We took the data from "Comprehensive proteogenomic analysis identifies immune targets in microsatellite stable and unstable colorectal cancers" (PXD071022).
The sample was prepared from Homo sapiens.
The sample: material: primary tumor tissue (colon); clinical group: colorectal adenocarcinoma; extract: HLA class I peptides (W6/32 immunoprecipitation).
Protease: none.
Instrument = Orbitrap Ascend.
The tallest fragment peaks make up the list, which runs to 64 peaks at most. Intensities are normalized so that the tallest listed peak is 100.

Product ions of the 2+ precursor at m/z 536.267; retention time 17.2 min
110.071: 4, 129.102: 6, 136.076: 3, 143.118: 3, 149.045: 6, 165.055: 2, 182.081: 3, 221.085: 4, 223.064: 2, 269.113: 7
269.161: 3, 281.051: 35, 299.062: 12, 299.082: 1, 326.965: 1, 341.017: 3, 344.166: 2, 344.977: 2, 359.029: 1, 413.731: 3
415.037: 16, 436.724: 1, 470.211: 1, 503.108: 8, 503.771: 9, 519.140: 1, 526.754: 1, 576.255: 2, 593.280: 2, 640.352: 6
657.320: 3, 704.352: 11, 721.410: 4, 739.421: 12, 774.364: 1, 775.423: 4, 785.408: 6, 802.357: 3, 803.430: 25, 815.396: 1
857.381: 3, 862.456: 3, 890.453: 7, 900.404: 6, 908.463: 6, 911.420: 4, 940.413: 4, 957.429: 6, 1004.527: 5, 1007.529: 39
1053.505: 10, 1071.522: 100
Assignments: 136.076 -> Y immonium, 182.081 -> y1, 269.113 -> y2, 344.166 -> b6-NH3²⁺, 436.724 -> b8-H2O²⁺, 576.255 -> b5, 640.352 -> b6-CH4SO, 704.352 -> b6, 739.421 -> b7-CH4SO, 785.408 -> b7-H2O, 862.456 -> a8, 890.453 -> b8, 1071.522 -> parent
Call: SGRM(ox)QKVSY
P(correct): 0.99
Next best: none close
Modifications: oxidation on M4
Molecular formula: C44H74N14O15S
Intensity explained: 39%
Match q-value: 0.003
Protein match: Signal peptide peptidase-like 3 (SPPL3, Q8TCT6)
Protein's organism: Homo sapiens
Stretches of unproven order: S1-Q5